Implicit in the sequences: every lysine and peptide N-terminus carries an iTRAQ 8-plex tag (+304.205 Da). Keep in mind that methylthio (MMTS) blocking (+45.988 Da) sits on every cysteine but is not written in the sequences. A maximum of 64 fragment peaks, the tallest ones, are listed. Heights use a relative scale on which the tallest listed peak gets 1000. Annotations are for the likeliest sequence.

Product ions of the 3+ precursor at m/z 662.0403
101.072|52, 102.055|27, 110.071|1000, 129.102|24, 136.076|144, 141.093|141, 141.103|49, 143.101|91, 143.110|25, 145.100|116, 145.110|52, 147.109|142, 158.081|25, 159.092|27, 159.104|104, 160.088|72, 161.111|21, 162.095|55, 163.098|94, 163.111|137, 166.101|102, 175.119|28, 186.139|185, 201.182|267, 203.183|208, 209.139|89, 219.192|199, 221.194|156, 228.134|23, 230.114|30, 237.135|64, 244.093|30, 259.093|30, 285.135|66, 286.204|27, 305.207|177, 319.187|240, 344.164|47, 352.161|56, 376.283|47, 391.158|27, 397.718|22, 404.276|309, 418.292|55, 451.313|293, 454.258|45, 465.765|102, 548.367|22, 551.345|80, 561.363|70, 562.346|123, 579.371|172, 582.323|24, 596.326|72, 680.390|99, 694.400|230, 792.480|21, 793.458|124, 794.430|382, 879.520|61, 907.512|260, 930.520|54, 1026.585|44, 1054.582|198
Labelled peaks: y1 451.313; y2 579.371; y3 694.400; y4 793.458; y5 930.520; y5++ 465.765; b1 404.276; b2 551.345; b3 680.390; b4 794.430; b5 907.512; b6 1054.582; b7++ 596.326; y2-H2O 561.363; y2-NH3 562.346; a1 376.283; a5 879.520; a6 1026.585; internal-HV-CO 209.139; internal-NL 228.134; internal-HV 237.135; internal-EN 244.093; internal-FH 285.135; internal-HVN(deam) 352.161; internal-FEN 391.158; imm Q 101.072; imm E 102.055; imm H 110.071
Interpretation: VFENLFHVN(deam)QK
Estimated probability: 0.99
PTMs: deamidation on N9
Molecular formula: C78[13C]14H142N22[15N]2O24
Monoisotopic mass: 1983.1039 Da
Error: -2.4 ppm
Matched intensity: 56%
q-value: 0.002
Neutral mass: 1983.099 Da
Order not shown by the fragments: none

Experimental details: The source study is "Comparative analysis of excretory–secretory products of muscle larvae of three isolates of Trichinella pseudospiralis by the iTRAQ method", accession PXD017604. The biological source of the sample is Trichinella pseudospiralis. Sample details: material: excretory-secretory products of muscle larvae; time: muscle larva stage; isolates mixed: USA, Australia, Russia (2 channels each). Proteolysis: trypsin. Mass spectrometer: Q Exactive.